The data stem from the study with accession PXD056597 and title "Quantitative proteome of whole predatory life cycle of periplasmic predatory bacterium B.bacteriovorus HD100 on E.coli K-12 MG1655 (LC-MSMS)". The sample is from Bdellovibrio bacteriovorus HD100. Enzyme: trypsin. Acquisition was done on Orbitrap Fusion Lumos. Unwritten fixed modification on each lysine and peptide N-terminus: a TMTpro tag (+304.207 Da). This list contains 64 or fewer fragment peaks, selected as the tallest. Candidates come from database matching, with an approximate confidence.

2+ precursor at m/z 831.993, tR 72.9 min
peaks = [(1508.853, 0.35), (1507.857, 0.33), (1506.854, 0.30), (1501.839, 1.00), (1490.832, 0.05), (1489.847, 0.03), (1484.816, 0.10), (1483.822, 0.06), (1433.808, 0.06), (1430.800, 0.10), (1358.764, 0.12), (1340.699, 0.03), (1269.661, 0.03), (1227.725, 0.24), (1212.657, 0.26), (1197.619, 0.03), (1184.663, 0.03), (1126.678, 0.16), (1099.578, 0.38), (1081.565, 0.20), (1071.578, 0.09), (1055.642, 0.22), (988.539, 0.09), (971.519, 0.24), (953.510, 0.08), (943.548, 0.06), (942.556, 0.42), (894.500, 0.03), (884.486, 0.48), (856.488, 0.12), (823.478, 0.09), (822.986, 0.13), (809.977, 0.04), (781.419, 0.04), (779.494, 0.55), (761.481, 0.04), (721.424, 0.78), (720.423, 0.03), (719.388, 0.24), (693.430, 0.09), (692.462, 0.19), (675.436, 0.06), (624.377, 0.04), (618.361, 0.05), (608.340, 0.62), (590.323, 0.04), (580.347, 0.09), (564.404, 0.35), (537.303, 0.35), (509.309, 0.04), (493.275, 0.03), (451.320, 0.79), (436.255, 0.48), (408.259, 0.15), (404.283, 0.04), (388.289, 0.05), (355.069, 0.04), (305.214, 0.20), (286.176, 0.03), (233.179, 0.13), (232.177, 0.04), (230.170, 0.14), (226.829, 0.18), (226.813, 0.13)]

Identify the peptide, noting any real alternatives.
1) MTALYSQIK (99%)

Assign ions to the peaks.
y1 (451.320) | b4 (721.424) | b3 (608.340) | y4 (779.494) | b5 (884.486) | b1 (436.255) | y5 (942.556) | b7 (1099.578) | y2 (564.404) | b2 (537.303) | b8 (1212.657) | b6 (971.519) | y8 (1227.725) | y6 (1055.642) | b7-H2O (1081.565) | intact tag (305.214) | y3 (692.462) | y7 (1126.678) | a1 (408.259) | parent-H2O++ (822.986) | a5 (856.488) | parent-NH3++ (823.478) | a4 (693.430) | a3 (580.347) | a7 (1071.578) | b6-H2O (953.510) | y3-NH3 (675.436) | a2 (509.309) | y4-H2O (761.481) | b3-H2O (590.323) | a8 (1184.663) | internal-TAL (286.176)

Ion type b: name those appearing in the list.
b1, b2, b3, b4, b5, b6, b7 and b8.

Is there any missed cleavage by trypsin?
Zero missed sites.

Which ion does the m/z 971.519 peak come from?
The annotation at m/z 971.519 is b6, which stands for the first 6 residues (MTALYS), charge 1+.

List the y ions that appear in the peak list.
y1, y2, y3, y4, y5, y6, y7 and y8.